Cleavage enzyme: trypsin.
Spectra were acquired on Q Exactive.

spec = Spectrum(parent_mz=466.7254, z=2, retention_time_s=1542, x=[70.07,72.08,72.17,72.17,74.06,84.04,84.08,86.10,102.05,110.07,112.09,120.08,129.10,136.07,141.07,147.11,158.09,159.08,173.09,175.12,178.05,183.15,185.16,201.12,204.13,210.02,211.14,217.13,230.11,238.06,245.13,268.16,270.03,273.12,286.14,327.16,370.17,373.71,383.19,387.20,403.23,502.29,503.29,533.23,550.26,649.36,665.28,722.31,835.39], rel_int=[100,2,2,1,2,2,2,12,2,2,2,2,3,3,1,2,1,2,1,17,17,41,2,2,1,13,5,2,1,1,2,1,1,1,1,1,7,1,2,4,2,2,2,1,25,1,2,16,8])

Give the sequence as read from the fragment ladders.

With m/z 466.7254 and charge 2+, the precursor has a neutral mass of 931.436 Da.

Starting from water plus a proton (19.018), the y series reads from the C-terminus:
y1 175.12: +156.10 = R
y3 387.20: +212.08 = possibly D + P (order not shown)
y4 550.26: +163.06 = Y
y5 665.28: +115.02 = D
y6 722.31: +57.03 = G
y7 835.39: +113.08 = L/I
Delta mass, final y ion to intact peptide (MH+): 97.05 = P

Start at 1.007 (a proton) and follow the b series from the N-terminus:
b2 211.14: +210.13 = possibly L/I + P (order not shown)
b3 268.16: +57.02 = G
b4 383.19: +115.03 = D

Combined: PLGDY[212.08 Da]R. These steps give only the mass of each gap. Each L may be isoleucine.

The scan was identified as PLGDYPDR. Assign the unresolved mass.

212.08 = PD (calculated 212.080)
The peptide's calculated mass is 931.440 Da.

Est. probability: 99%
Annotation:
immonium P	70.07
immonium L/I	86.10
immonium R-NH3	112.09
immonium Y	136.07
y(1)-NH3	158.09
y(1)	175.12
a(2)	183.15
b(2)	211.14
b(3)	268.16
y(2)-NH3	273.12
internal LGD	286.14
y(3)-NH3	370.17
b(4)	383.19
y(3)	387.20
y(4)-NH3	533.23
y(4)	550.26
y(5)	665.28
y(6)	722.31
y(7)	835.39